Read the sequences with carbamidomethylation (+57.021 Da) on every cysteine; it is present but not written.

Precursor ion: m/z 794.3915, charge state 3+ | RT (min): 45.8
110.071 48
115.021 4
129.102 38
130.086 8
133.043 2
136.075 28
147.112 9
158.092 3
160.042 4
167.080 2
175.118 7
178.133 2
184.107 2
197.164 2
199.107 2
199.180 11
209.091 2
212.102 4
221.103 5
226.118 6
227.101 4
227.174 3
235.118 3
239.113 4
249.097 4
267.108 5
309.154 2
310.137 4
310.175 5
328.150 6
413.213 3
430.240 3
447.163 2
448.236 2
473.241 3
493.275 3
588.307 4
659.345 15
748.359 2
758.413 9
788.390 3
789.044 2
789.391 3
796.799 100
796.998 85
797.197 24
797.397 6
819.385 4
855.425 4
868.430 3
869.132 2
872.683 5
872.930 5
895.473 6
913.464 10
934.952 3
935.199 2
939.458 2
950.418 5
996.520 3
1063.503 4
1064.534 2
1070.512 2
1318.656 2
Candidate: KLMCTNAMIYNKPETIYYK (confidence 95%)
Molecular formula: C107H169N25O30S3 | Error: -4.3 ppm | Intensity explained: 24% | Source protein: Bromodomain-containing protein 7 (BRD7, Q9NPI1) | Protein positions: 201-219 | Precursor neutral mass: 2380.153 Da | Specificity: one end was not made by the enzyme | Order not shown by the fragments: K1-L2, M3-N6, Y10-K12, P13-I16
Annotation:
mz,ion
129.102,y1-H2O
130.086,y1-NH3
133.043,imm(C(cam))
136.075,imm(Y)
147.112,y1
310.175,y2
448.236,y7-H2O++
473.241,y3
748.359,b6
788.390,prec-H2O+++
819.385,b7
895.473,y7-H2O
913.464,y7
950.418,b8
1063.503,b9
1070.512,y17++
1318.656,y10

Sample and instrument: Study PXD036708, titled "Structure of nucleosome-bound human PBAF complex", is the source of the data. The sample was taken from Homo sapiens. Conditions of this sample: strain: Expi293F; material: purified recombinant PBAF complex bound to acetylated nucleosome; treatment: DSS cross-linking with ADP-BeF3. The protease here was trypsin. MS/MS on Q Exactive, fragmentation by HCD.